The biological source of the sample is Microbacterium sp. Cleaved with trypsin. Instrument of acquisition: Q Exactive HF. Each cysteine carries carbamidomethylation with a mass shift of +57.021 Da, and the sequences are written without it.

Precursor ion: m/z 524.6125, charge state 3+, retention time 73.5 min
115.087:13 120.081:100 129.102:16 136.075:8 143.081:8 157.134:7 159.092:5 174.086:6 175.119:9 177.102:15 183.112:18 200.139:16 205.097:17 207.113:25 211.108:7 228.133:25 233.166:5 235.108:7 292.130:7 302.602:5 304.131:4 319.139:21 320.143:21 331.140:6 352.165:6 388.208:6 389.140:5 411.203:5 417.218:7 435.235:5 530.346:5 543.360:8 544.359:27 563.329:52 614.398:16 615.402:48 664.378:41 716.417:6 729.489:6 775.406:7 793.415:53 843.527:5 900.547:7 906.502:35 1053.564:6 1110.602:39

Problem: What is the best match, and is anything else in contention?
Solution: {"INSFGFIETPYRK": 0.99}

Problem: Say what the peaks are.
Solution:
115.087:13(?) 120.081:100(Imm-F) 129.102:16(y1-H2O) 136.075:8(Imm-Y) 143.081:8(?) 157.134:7(?) 159.092:5(?) 174.086:6(?) 175.119:9(?) 177.102:15(internal FG-CO) 183.112:18(?) 200.139:16(a2) 205.097:17(internal FG) 207.113:25(internal SF-CO) 211.108:7(b2-NH3) 228.133:25(b2) 233.166:5(?) 235.108:7(internal SF) 292.130:7(internal SFG) 302.602:5(?) 304.131:4(?) 319.139:21(?) 320.143:21(?) 331.140:6(?) 352.165:6(internal FGF) 388.208:6(y6-H2O^2) 389.140:5(?) 411.203:5(?) 417.218:7(?) 435.235:5(?) 530.346:5(?) 543.360:8(?) 544.359:27(?) 563.329:52(y4) 614.398:16(?) 615.402:48(?) 664.378:41(y5) 716.417:6(?) 729.489:6(?) 775.406:7(y6-H2O) 793.415:53(y6) 843.527:5(?) 900.547:7(?) 906.502:35(y7) 1053.564:6(y8) 1110.602:39(y9)